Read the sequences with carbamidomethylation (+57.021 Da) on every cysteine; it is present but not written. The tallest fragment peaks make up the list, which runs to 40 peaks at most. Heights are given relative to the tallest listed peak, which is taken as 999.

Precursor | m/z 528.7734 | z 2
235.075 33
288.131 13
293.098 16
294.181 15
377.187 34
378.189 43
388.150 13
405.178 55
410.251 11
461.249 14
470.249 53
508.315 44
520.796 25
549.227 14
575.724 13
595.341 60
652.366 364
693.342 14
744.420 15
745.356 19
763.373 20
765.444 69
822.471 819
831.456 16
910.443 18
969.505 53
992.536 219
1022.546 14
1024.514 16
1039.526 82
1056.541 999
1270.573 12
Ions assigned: 294.181 [y2 +FK], 508.315 [y3 +K(+86.04)], 595.341 [y4 +S], 652.366 [y5 +G], 765.444 [y6 +L], 822.471 [y7 +G], 969.505 [y8 +M(+15.99)], 235.075 [b2 +SM(+15.99)], 405.178 [b4 +GL], 549.227 [b6 +GS], 763.373 [b7 +K(+86.04)], 910.443 [b8 +F], 745.356 [b7-H2O], 377.187 [a4], 1056.541 [parent]
Peptide matches:
* SM(+15.99)GLGSK(+86.04)FK | 0.90
Mass error: +0.1 ppm
Explained intensity: 82%
Backbone bonds with an ion: 8 of 8
Observed mass: 1055.532 Da
Order not shown by the fragments: none

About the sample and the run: The sample originates from Mus musculus. Recorded for this sample: material: kidney. The protein sample was treated with trypsin for digestion. The data come from timsTOF Pro. Note that fragments of known charge are reported as if singly charged.